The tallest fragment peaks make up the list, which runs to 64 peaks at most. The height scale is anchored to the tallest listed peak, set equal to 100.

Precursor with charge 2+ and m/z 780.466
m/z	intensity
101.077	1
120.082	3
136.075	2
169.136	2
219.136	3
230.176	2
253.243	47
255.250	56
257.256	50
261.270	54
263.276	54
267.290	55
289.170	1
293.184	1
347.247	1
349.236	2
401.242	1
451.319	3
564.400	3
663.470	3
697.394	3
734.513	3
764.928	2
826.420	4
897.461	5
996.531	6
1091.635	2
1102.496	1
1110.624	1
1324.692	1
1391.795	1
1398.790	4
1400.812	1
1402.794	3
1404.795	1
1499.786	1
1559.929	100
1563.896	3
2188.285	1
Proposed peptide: [+304.2071]-GSTFEAVLK[+304.2071] [90%]
PTMs: a TMTpro tag on the N-terminus and a TMTpro tag on K9
Backbone bonds with an ion: 5 of 8
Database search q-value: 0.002
Taxon: Cricetulus griseus
Precursor neutral mass: 1558.917 Da
Fragment assignments: 451.319 y1, 564.400 y2, 663.470 y3, 734.513 y4, 697.394 b4, 826.420 b5, 897.461 b6, 996.531 b7, 1559.929 precursor, 120.082 imm(F)

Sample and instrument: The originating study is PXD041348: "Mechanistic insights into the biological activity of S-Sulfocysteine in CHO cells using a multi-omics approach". Derived from Cricetulus griseus. Sample details: run type: fraction series; strain: CHO-K1 GS; material: cells; extract: tryptic peptides, high pH reversed-phase fraction; fraction: fraction 3. Proteins were subjected to digestion with trypsin. The data come from timsTOF Pro.